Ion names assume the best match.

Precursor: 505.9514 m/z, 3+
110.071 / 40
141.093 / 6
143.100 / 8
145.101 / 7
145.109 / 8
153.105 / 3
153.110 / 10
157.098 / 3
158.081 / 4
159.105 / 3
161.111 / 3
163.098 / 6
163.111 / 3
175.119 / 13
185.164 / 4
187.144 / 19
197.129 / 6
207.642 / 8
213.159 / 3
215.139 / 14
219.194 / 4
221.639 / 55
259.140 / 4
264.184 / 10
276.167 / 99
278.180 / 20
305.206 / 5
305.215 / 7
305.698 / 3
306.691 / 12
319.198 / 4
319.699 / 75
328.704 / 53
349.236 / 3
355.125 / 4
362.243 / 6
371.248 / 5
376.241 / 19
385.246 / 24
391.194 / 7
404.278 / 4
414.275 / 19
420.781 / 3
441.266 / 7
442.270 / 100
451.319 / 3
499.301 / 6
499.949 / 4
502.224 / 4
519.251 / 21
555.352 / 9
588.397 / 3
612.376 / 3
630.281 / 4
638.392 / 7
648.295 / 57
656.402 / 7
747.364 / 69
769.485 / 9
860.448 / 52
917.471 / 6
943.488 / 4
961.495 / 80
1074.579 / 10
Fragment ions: 110.07 (imm H), 175.12 (y_1), 185.16 (internal-LV-CO), 187.14 (internal-IT-CO), 197.13 (internal-IT-H2O), 213.16 (internal-LV), 215.14 (internal-IT), 221.64 (b_1^2+), 259.14 (y_2-NH3), 276.17 (y_2), 278.18 (b_2^2+), 305.22 (intact tag), 319.70 (b_3-H2O^2+), 328.70 (b_3^2+), 376.24 (b_4-H2O^2+), 385.25 (b_4^2+), 391.19 (y_3), 414.28 (a_1), 442.27 (b_1), 499.30 (b_6^2+), 499.95 (precursor-H2O^3+), 502.22 (y_4-NH3), 519.25 (y_4), 555.35 (b_2), 630.28 (y_5-H2O), 638.39 (b_3-H2O), 648.30 (y_5), 656.40 (b_3), 747.36 (y_6), 769.49 (b_4), 860.45 (y_7), 943.49 (y_8-H2O), 961.50 (y_8), 1074.58 (y_9)
Proposed sequence: (+304.21)-HITLVEQDTR
Confidence in the match: 99%
Calculated monoisotopic mass: 1514.8360 Da
Matched intensity: 85%
Observed mass: 1514.832 Da

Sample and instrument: Organism(s): Phaeodactylum tricornutum. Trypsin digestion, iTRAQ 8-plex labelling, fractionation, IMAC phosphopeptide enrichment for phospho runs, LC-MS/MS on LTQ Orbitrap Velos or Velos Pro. Conditions of this sample: material: cells; fraction: fraction 4. Data were collected on LTQ Orbitrap Velos.